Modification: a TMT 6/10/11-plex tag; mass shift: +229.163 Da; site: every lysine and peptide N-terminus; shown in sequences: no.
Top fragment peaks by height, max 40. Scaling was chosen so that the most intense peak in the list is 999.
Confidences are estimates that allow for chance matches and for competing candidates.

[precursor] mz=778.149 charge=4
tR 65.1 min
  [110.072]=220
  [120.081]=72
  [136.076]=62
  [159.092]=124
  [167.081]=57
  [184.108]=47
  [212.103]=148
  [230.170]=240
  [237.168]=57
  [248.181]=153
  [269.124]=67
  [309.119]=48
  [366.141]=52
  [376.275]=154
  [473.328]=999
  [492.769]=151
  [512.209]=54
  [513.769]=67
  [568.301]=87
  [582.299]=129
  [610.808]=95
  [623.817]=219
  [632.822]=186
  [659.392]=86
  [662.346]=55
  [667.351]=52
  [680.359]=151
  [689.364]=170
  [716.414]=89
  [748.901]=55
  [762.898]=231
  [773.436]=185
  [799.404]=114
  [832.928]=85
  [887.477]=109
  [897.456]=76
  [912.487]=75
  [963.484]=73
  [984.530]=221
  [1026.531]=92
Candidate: FNGGGHINHTIFWTNLSPNGGGEPK
Estimated confidence: 0.99
Modifications: only the fixed ones
Chemical formula: C135[13C]8H211N37[15N]2O39
Matched intensity: 86%
Cleavages seen: 17 of 24
Observed mass: 3108.567 Da
Ion assignments: 376.275 [y1] | 473.328 [y2] | 237.168 [y2^2] | 659.392 [y4] | 716.414 [y5] | 773.436 [y6] | 887.477 [y7] | 984.530 [y8] | 492.769 [y8^2] | 662.346 [b5] | 799.404 [b6] | 912.487 [b7] | 1026.531 [b8] | 513.769 [b8^2] | 582.299 [b9^2] | 632.822 [b10^2] | 689.364 [b11^2] | 762.898 [b12^2] | 963.484 [b15^2] | 680.359 [b16^3] | 623.817 [b10-H2O^2] | 897.456 [b14-H2O^2] | 184.108 [PN-CO internal] | 212.103 [PN internal] | 269.124 [PNG internal] | 512.209 [PNGGGE internal] | 110.072 [imm(H)] | 120.081 [imm(F)] | 159.092 [imm(W)] | 230.170 [whole tag]

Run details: Source species: Equus caballus. Conditions of this sample: strain: Warmblood; material: gluteus medius muscle; mixed groups: myofibrillar myopathy and control horses in one TMT10 set; extract: RIPA buffer protein extract, tryptic peptides. The peptides result from digestion with trypsin. Instrument: Q Exactive HF.